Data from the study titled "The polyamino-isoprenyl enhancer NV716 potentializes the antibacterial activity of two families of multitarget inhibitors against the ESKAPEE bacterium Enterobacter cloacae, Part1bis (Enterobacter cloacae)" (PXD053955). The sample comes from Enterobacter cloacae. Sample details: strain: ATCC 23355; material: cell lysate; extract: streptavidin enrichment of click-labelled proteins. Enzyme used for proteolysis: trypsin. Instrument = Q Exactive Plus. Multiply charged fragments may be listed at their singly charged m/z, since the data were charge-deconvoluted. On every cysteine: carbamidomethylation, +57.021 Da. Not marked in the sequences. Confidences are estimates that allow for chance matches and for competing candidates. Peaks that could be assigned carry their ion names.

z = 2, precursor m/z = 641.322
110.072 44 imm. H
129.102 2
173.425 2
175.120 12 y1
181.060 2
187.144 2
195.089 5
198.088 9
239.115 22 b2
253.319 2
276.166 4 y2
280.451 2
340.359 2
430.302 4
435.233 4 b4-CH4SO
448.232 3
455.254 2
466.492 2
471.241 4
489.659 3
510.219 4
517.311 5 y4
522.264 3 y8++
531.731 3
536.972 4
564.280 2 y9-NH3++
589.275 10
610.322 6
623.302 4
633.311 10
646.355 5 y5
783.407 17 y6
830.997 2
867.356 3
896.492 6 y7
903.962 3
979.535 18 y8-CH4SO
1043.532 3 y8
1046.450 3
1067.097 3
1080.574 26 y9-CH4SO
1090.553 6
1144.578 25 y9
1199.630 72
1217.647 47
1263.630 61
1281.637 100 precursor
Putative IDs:
- HTM[+15.9949]IHEQITR - 0.99
Modified residues: oxidation on M3; Molecular formula: C53H88N18O17S; Calculated mass: 1280.6296 Da; Measured neutral mass: 1280.629 Da; Order not fixed by the main ion series: Q7-I8